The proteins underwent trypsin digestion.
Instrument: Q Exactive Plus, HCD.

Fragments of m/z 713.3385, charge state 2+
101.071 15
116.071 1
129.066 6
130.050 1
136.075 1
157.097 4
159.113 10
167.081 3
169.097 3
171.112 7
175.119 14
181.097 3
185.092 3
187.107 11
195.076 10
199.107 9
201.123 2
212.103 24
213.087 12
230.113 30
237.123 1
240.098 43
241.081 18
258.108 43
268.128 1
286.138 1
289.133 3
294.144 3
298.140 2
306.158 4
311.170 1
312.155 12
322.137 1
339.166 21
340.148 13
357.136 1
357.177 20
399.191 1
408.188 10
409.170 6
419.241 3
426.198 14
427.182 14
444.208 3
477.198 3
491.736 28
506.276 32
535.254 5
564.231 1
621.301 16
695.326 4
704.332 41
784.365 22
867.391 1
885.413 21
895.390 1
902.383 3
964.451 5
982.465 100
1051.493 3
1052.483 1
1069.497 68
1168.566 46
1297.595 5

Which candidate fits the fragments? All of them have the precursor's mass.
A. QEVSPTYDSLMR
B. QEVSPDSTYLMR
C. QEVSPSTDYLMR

The peptide is QEVSPTYDSLMR (A). The b and y ion matches total 15 for A, 13 for B and 13 for C.

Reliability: firm, 99%
Matched peaks: 101.07 -> a(1) | 136.08 -> immonium Y | 157.10 -> int SP-CO | 159.11 -> int VS-CO | 167.08 -> int SP-H2O | 169.10 -> int VS-H2O | 171.11 -> int PT-CO | 175.12 -> y(1) | 181.10 -> int PT-H2O | 185.09 -> int SP | 187.11 -> int VS | 199.11 -> int PT | 201.12 -> int SL | 230.11 -> a(2) | 240.10 -> b(2)-H2O | 241.08 -> b(2)-NH3 | 258.11 -> b(2) | 268.13 -> int SPT-H2O | 286.14 -> int SPT | 289.13 -> y(2)-NH3 | 306.16 -> y(2) | 339.17 -> b(3)-H2O | 340.15 -> b(3)-NH3 | 357.18 -> b(3) | 419.24 -> y(3) | 426.20 -> b(4)-H2O | 427.18 -> b(4)-NH3 | 444.21 -> b(4) | 477.20 -> int PTYD | 491.74 -> y(8)++ | 506.28 -> y(4) | 535.25 -> y(9)++ | 564.23 -> int PTYDS | 621.30 -> y(5) | 704.33 -> p-H2O++ | 784.37 -> y(6) | 885.41 -> y(7) | 902.38 -> b(8)-H2O | 964.45 -> y(8)-H2O | 982.47 -> y(8) | 1051.49 -> y(9)-H2O | 1069.50 -> y(9) | 1168.57 -> y(10)